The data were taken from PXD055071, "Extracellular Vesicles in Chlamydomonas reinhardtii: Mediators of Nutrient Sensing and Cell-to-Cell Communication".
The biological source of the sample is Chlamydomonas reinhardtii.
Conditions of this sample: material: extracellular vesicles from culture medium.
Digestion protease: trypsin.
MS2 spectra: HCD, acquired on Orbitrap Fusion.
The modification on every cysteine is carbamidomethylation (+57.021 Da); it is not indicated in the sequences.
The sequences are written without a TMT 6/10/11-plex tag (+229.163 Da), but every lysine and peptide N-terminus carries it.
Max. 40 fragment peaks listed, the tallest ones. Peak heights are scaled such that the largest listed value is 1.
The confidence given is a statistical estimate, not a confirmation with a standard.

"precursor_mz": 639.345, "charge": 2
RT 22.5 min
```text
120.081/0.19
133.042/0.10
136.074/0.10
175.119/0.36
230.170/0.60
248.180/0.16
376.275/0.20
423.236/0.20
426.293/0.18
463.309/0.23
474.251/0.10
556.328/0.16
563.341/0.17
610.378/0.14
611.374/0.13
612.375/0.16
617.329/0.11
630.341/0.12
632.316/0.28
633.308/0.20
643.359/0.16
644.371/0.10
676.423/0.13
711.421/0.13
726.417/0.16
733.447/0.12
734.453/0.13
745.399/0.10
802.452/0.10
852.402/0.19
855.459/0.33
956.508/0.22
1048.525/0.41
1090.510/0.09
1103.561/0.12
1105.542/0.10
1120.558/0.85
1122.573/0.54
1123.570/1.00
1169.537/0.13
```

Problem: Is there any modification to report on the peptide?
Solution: Modifications to report: none.

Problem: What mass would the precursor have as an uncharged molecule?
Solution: It is 1276.675 Da, since (m/z − 1.00728) × 2 gives that value.

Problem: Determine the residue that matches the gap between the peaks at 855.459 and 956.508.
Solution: Observed 101.049, residue mass 101.048, matched to threonine (T).

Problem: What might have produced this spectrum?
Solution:
1. PVWNETFR	99%

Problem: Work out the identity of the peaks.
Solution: {"120.081": "immonium F", "175.119": "y1", "230.170": "tag ion", "423.236": "y3", "426.293": "b2", "612.375": "b3", "630.341": "precursor-H2O^2", "726.417": "b4", "852.402": "y6", "855.459": "b5", "956.508": "b6"}

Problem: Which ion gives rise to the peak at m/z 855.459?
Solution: Identity of m/z 855.459: b5 - the first 5 residues (PVWNE), charge 1+.